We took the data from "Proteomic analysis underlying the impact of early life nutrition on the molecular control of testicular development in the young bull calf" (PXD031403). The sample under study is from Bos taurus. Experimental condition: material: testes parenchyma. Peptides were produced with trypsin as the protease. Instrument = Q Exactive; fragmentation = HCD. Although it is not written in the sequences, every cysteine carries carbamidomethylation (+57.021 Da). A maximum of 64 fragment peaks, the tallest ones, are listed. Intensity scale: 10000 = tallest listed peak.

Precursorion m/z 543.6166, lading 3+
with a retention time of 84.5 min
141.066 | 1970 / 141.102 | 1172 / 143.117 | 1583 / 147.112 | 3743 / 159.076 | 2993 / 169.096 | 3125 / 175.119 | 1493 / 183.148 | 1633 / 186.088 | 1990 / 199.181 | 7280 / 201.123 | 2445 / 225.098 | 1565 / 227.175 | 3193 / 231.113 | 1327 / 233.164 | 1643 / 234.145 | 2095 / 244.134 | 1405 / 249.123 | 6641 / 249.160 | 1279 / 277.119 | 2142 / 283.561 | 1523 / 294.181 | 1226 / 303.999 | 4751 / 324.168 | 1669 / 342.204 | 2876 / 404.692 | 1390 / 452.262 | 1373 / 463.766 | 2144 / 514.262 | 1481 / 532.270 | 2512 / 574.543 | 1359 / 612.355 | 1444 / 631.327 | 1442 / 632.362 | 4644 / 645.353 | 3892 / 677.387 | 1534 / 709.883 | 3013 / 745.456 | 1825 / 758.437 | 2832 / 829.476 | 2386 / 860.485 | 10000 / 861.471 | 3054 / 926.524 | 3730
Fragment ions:
  147.112 y1 +K
  532.270 y4 +EQQ
  645.353 y5 +L
  758.437 y6 +L
  829.476 y7 +A
  926.524 y8 +P
  463.766 y8(2+)
  186.088 b2 +AN
  514.262 y4-H2O
Peptide candidates:
#1 ANMADSLPALLEQQK (very strong, 99%)
Mods: none | Elemental formula: C69H117N19O24S | Precursor error: +2.5 ppm | Backbone bonds with an ion: 7 of 14 | Stretches of unproven order: A1-N2, M3-L7, E12-Q14